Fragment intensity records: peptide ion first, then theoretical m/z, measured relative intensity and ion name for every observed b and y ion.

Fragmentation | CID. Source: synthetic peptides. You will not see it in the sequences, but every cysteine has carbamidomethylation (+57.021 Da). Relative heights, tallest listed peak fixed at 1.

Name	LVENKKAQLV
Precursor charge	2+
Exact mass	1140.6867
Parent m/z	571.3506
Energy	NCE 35
#ProductMz|I(rel)|Ion
213.160|0.38|b(2)
231.170|0.14|y(2)
342.202|0.12|b(3)
343.732|0.03|y(6)^2+
356.721|0.12|b(6)^2+
359.229|0.04|y(3)
392.240|0.02|b(7)^2+
400.753|0.18|y(7)^2+
430.266|0.04|y(4)
456.245|1.00|b(4)
465.274|0.71|y(8)^2+
512.811|0.56|b(9)^2+
514.809|0.56|y(9)^2+
558.361|0.27|y(5)
584.340|0.05|b(5)
686.456|0.13|y(6)
712.435|0.09|b(6)
783.472|0.13|b(7)
800.499|0.38|y(7)
911.531|0.44|b(8)
929.541|0.61|y(8)
1024.615|0.01|b(9)
1028.610|0.02|y(9)

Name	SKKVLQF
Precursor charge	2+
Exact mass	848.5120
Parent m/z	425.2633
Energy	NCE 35
#ProductMz|I(rel)|Ion
166.086|0.57|y(1)
216.134|0.33|b(2)
278.694|0.07|b(5)^2+
294.145|0.21|y(2)
342.724|0.81|b(6)^2+
344.229|0.11|b(3)
381.747|0.17|y(6)^2+
407.229|0.69|y(3)
443.298|0.28|b(4)
506.297|0.07|y(4)
556.382|0.45|b(5)
634.392|1.00|y(5)
684.440|0.62|b(6)

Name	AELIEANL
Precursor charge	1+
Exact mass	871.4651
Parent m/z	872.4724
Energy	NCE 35
#ProductMz|I(rel)|Ion
314.171|0.20|b(3)
427.255|0.21|b(4)
446.225|0.20|y(4)
556.298|0.43|b(5)
559.309|0.15|y(5)
627.335|1.00|b(6)
672.393|0.17|y(6)
741.378|0.63|b(7)

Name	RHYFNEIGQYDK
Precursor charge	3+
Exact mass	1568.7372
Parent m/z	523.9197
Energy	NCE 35
#ProductMz|I(rel)|Ion
229.119|0.02|b(3)^2+
262.140|0.03|y(2)
294.167|0.08|b(2)
302.653|0.06|b(4)^2+
305.645|0.01|y(5)^2+
359.675|0.20|b(5)^2+
362.187|0.08|y(6)^2+
424.196|0.85|b(6)^2+
425.203|0.11|y(3)
457.231|0.14|b(3)
480.738|0.40|b(7)^2+
483.730|0.04|y(8)^2+
509.249|0.08|b(8)^2+
553.262|0.04|y(4)
557.264|0.03|y(9)^2+
573.278|0.05|b(9)^2+
604.299|0.10|b(4)
610.283|1.00|y(5)
638.796|0.03|y(10)^2+
654.810|0.02|b(10)^2+
712.323|0.08|b(11)^2+
718.342|0.04|b(5)
723.367|0.30|y(6)
847.385|0.22|b(6)
852.410|0.07|y(7)
966.453|0.07|y(8)

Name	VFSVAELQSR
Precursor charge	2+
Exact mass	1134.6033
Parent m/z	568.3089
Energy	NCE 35
#ProductMz|I(rel)|Ion
175.119|0.01|y(1)
247.144|0.24|b(2)
262.151|0.18|y(2)
316.672|0.14|y(5)^2+
334.176|0.11|b(3)
390.210|0.27|y(3)
433.245|0.11|b(4)
445.241|0.07|y(8)^2+
503.294|0.30|y(4)
504.282|0.22|b(5)
518.775|0.07|y(9)^2+
632.336|0.42|y(5)
633.324|0.20|b(6)
703.373|0.76|y(6)
746.408|0.14|b(7)
802.442|0.19|y(7)
874.467|0.15|b(8)
889.474|1.00|y(8)
961.499|0.04|b(9)
1036.542|0.01|y(9)

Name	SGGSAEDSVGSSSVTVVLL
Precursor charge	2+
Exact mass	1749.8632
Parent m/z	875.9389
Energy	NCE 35
#ProductMz|I(rel)|Ion
344.254|0.23|y(3)
443.323|0.05|y(4)
489.194|0.14|b(6)
544.370|0.23|y(5)
604.221|0.14|b(7)
643.439|0.14|y(6)
691.253|0.23|b(8)
730.471|0.23|y(7)
790.321|0.82|b(9)
817.503|0.27|y(8)
847.343|1.00|b(10)
904.535|0.14|y(9)
934.375|0.23|b(11)
961.556|0.59|y(10)
1021.407|0.23|b(12)
1060.625|0.14|y(11)
1108.439|0.14|b(13)
1147.657|0.14|y(12)
1207.507|0.59|b(14)
1262.684|0.14|y(13)
1308.555|0.14|b(15)
1391.726|0.09|y(14)
1407.623|0.64|b(16)
1506.692|0.73|b(17)

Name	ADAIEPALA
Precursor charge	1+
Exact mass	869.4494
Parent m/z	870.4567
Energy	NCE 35
#ProductMz|I(rel)|Ion
371.229|0.31|y(4)
500.271|0.08|y(5)
597.288|0.03|b(6)
613.356|0.03|y(6)
668.325|0.15|b(7)
684.393|0.02|y(7)
781.409|1.00|b(8)
799.420|0.03|y(8)

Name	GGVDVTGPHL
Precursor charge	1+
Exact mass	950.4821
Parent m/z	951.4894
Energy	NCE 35
#ProductMz|I(rel)|Ion
269.161|0.05|y(2)
366.214|0.37|y(3)
423.235|0.43|y(4)
524.283|0.70|y(5)
529.262|0.02|b(6)
586.283|0.03|b(7)
623.351|0.79|y(6)
683.336|0.03|b(8)
738.378|0.25|y(7)
820.395|1.00|b(9)
837.446|0.08|y(8)
894.468|0.03|y(9)

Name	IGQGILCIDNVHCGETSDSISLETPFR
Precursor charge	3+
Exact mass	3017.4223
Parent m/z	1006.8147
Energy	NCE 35
#ProductMz|I(rel)|Ion
419.240|0.05|y(3)
425.227|0.03|y(7)^2+
469.277|0.04|b(5)
520.288|0.14|y(4)
525.285|0.01|y(9)^2+
582.361|0.06|b(6)
626.314|0.02|y(11)^2+
649.330|0.10|y(5)
660.840|0.03|b(12)^2+
676.838|0.01|y(12)^2+
740.855|0.04|b(13)^2+
741.360|0.03|y(13)^2+
742.392|0.01|b(7)
762.414|0.10|y(6)
769.366|0.05|b(14)^2+
833.887|0.06|b(15)^2+
849.446|0.36|y(7)
855.476|0.10|b(8)
884.411|0.07|b(16)^2+
918.415|0.21|y(16)^2+
927.927|0.04|b(17)^2+
962.531|0.13|y(8)
967.949|0.15|y(17)^2+
970.503|0.14|b(9)
985.441|0.27|b(18)^2+
1024.971|0.12|y(18)^2+
1028.957|0.04|b(19)^2+
1049.563|0.12|y(9)
1082.484|0.28|y(19)^2+
1084.546|0.03|b(10)
1085.499|0.16|b(20)^2+
1129.015|0.05|b(21)^2+
1139.026|0.18|y(20)^2+
1164.589|0.12|y(10)
1183.614|0.09|b(11)
1185.557|0.06|b(22)^2+
1219.042|0.66|y(21)^2+
1250.078|0.17|b(23)^2+
1251.622|0.11|y(11)
1275.584|1.00|y(22)^2+
1300.602|0.10|b(24)^2+
1320.673|0.04|b(12)
1332.126|0.09|y(23)^2+
1349.128|0.03|b(25)^2+
1352.669|0.13|y(12)
1360.636|0.44|y(24)^2+
1422.663|0.03|b(26)^2+
1424.666|0.03|y(25)^2+
1453.176|0.03|y(26)^2+
1480.703|0.03|b(13)
1481.712|0.04|y(13)
1538.733|0.06|y(14)
1698.764|0.02|y(15)